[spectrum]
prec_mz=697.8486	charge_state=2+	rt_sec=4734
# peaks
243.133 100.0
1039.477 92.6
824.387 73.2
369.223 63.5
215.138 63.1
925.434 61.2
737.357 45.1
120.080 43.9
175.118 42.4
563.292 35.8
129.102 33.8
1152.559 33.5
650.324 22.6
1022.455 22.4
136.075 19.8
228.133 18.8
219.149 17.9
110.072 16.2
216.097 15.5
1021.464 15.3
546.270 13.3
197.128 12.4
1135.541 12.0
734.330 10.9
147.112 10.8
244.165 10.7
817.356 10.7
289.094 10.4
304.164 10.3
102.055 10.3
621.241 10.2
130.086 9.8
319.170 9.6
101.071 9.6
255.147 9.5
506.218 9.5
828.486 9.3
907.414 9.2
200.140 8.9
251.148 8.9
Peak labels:
243.133 b(2)+
1039.477 y(10)+
824.387 y(8)+
215.138 a(2)+
925.434 y(9)+
737.357 y(7)+
120.080 Imm-F
175.118 y(1)+
563.292 y(5)+
1152.559 y(11)+
650.324 y(6)+
1022.455 y(10)-NH3+
228.133 internal IN
216.097 internal NT
1021.464 y(10)-H2O+
546.270 y(5)-NH3+
1135.541 y(11)-NH3+
102.055 Imm-E
319.170 y(3)+
200.140 internal IN-CO
Top hit: LEINTSSSPFGSR
Confidence in the match: almost certain
Modifications: none
Chemical formula: C59H95N17O22
Error: -0.8 ppm
Explained intensity: 71%
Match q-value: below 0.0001
Taxon: Mytilus edulis
Measured neutral mass: 1393.683 Da
Residues whose order the peaks leave open: L1-E2, P9-F10, G11-S12

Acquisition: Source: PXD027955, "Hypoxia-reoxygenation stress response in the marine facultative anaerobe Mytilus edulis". organism=Mytilus edulis. Sample conditions: material: digestive gland mitochondria; extract: phosphoprotein enrichment; treatment: normoxic control. Digestion enzyme: trypsin. The experiment used Q Exactive as its mass spectrometer.